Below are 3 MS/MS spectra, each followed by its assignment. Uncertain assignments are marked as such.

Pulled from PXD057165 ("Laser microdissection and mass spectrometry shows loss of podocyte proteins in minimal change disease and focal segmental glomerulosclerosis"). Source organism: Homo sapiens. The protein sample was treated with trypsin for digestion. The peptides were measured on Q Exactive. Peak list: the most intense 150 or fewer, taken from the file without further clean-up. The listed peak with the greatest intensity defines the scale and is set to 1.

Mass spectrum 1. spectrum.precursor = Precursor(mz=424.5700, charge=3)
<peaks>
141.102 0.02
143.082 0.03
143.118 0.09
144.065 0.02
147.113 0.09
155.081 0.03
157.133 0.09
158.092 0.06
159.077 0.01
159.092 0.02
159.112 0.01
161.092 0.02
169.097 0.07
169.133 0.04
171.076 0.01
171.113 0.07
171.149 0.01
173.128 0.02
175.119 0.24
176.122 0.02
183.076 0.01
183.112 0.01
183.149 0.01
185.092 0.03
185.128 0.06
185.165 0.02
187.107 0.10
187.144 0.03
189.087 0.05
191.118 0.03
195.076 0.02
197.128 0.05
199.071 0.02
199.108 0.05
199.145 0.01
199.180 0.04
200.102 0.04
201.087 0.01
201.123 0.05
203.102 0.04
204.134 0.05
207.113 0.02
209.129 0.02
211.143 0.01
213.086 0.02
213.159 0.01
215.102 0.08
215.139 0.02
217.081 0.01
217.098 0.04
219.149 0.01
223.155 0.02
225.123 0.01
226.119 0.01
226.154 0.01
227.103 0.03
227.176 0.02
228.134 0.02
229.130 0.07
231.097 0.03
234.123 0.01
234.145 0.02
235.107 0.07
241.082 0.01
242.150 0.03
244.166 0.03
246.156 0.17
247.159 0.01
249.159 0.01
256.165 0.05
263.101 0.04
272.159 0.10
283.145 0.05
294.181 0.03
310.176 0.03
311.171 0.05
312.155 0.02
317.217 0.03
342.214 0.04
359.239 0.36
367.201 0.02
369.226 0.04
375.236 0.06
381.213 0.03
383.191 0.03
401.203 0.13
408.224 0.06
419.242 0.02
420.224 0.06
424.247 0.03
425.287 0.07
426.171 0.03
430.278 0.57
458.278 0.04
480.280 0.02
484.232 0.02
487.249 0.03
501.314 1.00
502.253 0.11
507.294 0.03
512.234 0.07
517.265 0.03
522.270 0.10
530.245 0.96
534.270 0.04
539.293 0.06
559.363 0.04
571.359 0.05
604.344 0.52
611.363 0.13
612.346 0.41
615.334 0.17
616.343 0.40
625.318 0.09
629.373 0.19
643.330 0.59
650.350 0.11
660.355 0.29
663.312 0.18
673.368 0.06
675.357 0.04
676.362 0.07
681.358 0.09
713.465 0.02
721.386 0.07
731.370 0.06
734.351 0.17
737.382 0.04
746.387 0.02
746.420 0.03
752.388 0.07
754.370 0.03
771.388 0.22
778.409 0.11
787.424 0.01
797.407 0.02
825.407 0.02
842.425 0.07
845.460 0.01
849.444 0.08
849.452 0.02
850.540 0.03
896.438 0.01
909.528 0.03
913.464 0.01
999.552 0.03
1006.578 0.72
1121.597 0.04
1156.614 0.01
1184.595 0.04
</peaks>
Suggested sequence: K[Methyl]EEELQAALAR (probable)
Error: +0.0 ppm; Share of listed intensity explained: 49%
Ion assignments:
- 143.082: int(AA)
- 157.133: int(AL-CO)
- 158.092: y1-NH3
- 175.119: y1
- 176.122: y1+i
- 185.128: int(AL)
- 200.102: int(QA)
- 229.130: y2-NH3
- 242.150: int(LQ)
- 244.166: a2
- 246.156: y2
- 247.159: y2+i
- 256.165: int(AAL)
- 272.159: b2
- 342.214: y3-NH3
- 359.239: y3
- 383.191: b3-H2O
- 401.203: b3
- 430.278: y4
- 501.314: y5
- 502.253: a4
- 512.234: b4-H2O
- 530.245: b4
- 612.346: y6-NH3
- 615.334: a5
- 625.318: b5-H2O
- 629.373: y6
- 643.330: b5
- 771.388: b6
- 842.425: b7
- 896.438: b8-NH3
- 913.464: b8

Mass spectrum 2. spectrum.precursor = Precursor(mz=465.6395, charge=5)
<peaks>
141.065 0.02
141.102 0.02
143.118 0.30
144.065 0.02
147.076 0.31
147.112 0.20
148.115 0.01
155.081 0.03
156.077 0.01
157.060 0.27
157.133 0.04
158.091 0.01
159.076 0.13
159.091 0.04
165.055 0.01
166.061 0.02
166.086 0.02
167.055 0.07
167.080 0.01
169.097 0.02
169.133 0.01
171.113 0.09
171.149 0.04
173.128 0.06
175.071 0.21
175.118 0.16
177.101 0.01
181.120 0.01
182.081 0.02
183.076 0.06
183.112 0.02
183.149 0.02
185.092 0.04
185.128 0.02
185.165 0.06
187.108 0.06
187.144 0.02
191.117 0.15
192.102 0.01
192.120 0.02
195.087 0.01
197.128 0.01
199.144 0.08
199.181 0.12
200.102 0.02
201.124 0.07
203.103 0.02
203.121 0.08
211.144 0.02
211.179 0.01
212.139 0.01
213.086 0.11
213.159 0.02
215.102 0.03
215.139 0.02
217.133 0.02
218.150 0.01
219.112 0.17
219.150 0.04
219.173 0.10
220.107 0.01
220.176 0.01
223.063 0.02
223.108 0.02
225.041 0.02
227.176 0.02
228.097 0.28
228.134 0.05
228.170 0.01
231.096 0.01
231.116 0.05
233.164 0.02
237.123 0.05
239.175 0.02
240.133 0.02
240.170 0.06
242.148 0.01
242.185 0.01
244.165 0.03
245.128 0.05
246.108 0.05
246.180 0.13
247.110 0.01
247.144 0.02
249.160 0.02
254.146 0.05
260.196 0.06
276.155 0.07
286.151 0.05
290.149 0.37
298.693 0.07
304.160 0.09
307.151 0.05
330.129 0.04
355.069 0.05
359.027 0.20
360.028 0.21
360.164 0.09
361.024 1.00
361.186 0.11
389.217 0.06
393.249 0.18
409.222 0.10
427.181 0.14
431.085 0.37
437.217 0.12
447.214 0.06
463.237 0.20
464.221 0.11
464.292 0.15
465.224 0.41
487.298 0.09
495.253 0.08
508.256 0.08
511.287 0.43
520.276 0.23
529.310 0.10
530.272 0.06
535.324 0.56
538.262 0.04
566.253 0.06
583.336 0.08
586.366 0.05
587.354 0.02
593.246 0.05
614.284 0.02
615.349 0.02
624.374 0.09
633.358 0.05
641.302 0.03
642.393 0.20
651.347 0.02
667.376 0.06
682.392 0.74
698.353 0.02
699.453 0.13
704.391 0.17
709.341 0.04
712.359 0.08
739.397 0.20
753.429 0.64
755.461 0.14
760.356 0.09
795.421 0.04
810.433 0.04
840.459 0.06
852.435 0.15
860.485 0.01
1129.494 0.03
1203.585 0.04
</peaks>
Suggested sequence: GPK[Methyl]VDIDAPDVDVHGPDWHLK (unlikely); GPKVD[Methyl]IDAPDVDVHGPDWHLK (unlikely)
The site of the modification is ambiguous.
Ion assignments (top candidate):
- 147.112: y1
- 148.115: y1+i
- 155.081: b2
- 159.091: W immonium
- 242.185: y2-H2O
- 247.144: b5-H2O^2
- 260.196: y2
- 495.253: y8^2
- 511.287: b5
- 583.336: y4
- 624.374: b6
- 709.341: y12^2
- 739.397: b7
- 795.421: y6
- 810.433: b8
- 852.435: y7
- 1203.585: y10

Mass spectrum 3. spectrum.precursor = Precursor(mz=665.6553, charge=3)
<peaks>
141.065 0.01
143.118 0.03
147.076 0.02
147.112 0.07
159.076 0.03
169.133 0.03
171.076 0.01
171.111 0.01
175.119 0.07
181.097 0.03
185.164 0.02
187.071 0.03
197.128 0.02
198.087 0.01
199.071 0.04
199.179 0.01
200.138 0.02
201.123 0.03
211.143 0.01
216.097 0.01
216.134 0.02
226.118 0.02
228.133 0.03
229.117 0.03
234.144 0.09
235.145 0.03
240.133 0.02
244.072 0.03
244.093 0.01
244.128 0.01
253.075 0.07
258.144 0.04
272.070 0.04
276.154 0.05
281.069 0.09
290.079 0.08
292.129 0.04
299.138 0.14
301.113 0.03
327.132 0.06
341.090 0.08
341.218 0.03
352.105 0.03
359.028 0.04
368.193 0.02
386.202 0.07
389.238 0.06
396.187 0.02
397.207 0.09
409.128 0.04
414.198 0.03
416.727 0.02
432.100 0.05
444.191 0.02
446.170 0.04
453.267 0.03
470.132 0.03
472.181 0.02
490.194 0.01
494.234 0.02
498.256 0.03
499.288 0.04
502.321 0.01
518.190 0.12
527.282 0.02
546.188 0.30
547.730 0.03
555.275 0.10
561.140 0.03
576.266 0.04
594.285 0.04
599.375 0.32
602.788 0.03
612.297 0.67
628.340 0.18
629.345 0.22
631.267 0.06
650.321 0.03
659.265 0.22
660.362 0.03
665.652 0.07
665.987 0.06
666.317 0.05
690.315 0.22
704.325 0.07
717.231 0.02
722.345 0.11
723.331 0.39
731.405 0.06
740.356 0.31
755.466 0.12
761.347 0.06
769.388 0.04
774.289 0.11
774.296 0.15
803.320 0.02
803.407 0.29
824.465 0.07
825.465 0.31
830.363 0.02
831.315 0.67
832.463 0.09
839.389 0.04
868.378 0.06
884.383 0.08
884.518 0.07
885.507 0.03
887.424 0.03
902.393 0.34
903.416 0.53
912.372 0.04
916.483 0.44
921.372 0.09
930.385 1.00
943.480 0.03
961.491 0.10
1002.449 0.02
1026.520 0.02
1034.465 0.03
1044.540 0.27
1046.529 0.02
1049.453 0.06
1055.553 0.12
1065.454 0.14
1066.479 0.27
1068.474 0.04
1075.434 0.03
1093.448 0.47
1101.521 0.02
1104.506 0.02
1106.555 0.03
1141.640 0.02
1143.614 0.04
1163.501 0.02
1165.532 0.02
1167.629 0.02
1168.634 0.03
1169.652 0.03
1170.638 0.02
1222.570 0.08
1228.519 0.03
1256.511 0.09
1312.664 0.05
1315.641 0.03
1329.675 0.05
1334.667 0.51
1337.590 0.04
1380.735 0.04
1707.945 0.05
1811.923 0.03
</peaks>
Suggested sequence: K[Methyl]MEDSVGC[Carbamidomethyl]LETAEEVKR (unlikely)
Ion assignments:
- 175.119: y1
- 416.727: y7^2
- 660.362: y5
- 665.652: prec^3
- 665.987: prec^3+i
- 666.317: prec^3+2i
- 704.325: b6
- 731.405: y6
- 761.347: b7
- 832.463: y7
- 902.393: b16-NH3^2
- 921.372: b8
- 943.480: y8-H2O
- 961.491: y8
- 1034.465: b9
- 1163.501: b10